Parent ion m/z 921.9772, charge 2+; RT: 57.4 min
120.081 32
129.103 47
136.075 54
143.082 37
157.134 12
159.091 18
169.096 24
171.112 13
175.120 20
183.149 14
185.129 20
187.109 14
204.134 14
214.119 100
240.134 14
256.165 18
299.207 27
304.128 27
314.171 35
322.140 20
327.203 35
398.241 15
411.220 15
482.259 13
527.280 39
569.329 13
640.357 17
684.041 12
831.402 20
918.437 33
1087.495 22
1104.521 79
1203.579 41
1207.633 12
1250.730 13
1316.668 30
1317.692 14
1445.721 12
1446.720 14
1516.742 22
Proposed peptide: AAALAELVWSGNRDANGK (very high)
Mods: none | Monoisotopic mass: 1841.9384 Da | Mass error: +0.8 ppm | Matched intensity: 70% | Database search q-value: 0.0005 | Neutral mass: 1841.940 Da | Order not shown by the fragments: G11-N16, G17-K18
Labelled peaks: 204.134 y2 | 831.402 y8 | 918.437 y9 | 1104.521 y10 | 1203.579 y11 | 1316.668 y12 | 1445.721 y13 | 1516.742 y14 | 143.082 b2 | 214.119 b3 | 327.203 b4 | 398.241 b5 | 527.280 b6 | 640.357 b7 | 129.103 y1-H2O | 187.109 y2-NH3 | 1087.495 y10-NH3 | 299.207 a4 | 157.134 int. AL-CO | 185.129 int. AL | 256.165 int. AAL | 314.171 int. LAE | 159.091 imm W | 1446.720 y13 13C

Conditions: Sample conditions: material: conidial surface peptides (trypsin shaving); medium: potato dextrose agar. Protein digestion was performed with trypsin. Run on Q Exactive HF.